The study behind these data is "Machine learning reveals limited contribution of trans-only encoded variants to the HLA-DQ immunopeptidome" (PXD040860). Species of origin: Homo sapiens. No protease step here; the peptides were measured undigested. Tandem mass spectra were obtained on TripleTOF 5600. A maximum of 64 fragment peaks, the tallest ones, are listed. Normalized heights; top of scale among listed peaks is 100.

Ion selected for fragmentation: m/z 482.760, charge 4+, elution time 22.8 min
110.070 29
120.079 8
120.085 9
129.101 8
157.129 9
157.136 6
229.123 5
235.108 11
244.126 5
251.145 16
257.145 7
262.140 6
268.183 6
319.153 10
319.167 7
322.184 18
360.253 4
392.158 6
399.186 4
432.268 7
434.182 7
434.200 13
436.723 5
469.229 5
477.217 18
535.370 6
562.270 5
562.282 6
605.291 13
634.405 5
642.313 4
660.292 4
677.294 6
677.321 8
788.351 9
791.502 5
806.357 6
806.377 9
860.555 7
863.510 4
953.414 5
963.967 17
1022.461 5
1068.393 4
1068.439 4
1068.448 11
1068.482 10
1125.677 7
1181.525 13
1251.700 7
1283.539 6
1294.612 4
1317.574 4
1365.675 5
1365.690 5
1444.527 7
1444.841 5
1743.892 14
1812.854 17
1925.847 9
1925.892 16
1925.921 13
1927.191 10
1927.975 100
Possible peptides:
* ALHLKALLDFEDKDGDK (confidence 0.99)
PTMs: none
Calculated mass: 1927.0051 Da
Intensity explained: 36%
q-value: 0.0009
Species: Homo sapiens
Order taken from the database: A1-L2, L4-K5, D16-K17
Assigned peaks: 110.070 H immonium | 120.079 F immonium | 129.101 y1-H2O | 157.136 a2 | 244.126 y2-H2O | 262.140 y2 | 319.167 y3 | 322.184 b3 | 434.182 y4 | 436.723 y15++++ | 477.217 y8++ | 562.282 y5 | 634.405 b6 | 660.292 y6-NH3 | 677.321 y6 | 788.351 y7-H2O | 806.357 y7 | 860.555 b8 | 953.414 y8 | 1068.448 y9 | 1181.525 y10 | 1251.700 b11 | 1294.612 y11 | 1365.675 y12 | 1743.892 y15